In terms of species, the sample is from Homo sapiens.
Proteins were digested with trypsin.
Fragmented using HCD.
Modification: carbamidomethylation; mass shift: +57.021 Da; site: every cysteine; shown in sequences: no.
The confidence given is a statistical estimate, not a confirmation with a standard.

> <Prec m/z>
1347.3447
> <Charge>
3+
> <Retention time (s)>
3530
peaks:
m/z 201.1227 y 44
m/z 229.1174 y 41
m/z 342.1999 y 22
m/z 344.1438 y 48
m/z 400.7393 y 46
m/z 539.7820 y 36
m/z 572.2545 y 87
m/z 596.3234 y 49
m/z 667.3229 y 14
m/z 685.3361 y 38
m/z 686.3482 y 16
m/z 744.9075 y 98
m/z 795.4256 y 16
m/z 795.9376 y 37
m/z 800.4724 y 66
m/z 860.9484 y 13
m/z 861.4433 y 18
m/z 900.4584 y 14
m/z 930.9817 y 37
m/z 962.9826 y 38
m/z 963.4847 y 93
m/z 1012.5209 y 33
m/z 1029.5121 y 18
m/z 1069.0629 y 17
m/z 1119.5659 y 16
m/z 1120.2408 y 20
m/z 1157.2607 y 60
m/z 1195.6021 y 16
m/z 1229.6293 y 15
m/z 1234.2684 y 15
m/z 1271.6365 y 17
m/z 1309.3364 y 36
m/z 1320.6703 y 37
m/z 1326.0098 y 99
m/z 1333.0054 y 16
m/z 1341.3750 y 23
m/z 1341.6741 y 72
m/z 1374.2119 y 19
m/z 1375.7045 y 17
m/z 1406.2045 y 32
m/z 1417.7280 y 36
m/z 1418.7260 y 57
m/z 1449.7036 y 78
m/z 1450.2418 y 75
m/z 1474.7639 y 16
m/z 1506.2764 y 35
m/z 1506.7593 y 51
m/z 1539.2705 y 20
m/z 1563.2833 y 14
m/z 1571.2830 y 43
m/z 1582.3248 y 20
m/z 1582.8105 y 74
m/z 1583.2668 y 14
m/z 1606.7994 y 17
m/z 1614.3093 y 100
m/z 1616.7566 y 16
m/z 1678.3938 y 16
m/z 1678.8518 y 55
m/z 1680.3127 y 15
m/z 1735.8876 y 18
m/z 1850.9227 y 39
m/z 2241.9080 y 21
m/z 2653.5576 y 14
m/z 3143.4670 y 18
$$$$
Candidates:
- DLIDDLKSELSGNFEQVIVGM[+15.9949]MTPTVLYDVQELRR (confidence 85%)
- DLIDDLKSELSGNFEQVIVGMM[+15.9949]TPTVLYDVQELRR (confidence 15%)
Localization is not certain.
Formula: C176H287N45O59S2 | Precursor error: -3.9 ppm | Matched intensity: 59% | From protein: Annexin A4 (ANXA4, P09525) | Protein positions: 63-97 | Organism: Homo sapiens | Residues the ladder does not order: D1-L2, G12-N13, F14-V17, G20-M21, P24-V26, V30-R35
Annotation for the first candidate: a2 201.1227, b2 229.1174, b3 342.1999, int IDD 344.1438, y6(2+) 400.7393, y8(2+) 539.7820, b5 572.2545, y9(2+) 596.3234, b6-18 667.3229, b6 685.3361, y12(2+) 744.9075, y13(2+) 795.4256, y6 800.4724, y14(2+) 860.9484, y14(2+) isotope 861.4433, b8 900.4584, y16-64(2+) 930.9817, y16(2+) 962.9826, y17(2+) 1012.5209, b9 1029.5121, y18(2+) 1069.0629, b11 1229.6293, y22(2+) 1320.6703, prec-64(3+) 1326.0098, prec-17(3+) 1341.6741, y24-64(2+) 1374.2119, y24(2+) 1406.2045, y25-64(2+) 1417.7280, y25(2+) 1449.7036, y26(2+) 1506.2764, b28(2+) 1563.2833, y28(2+) 1614.3093, y15-17 1850.9227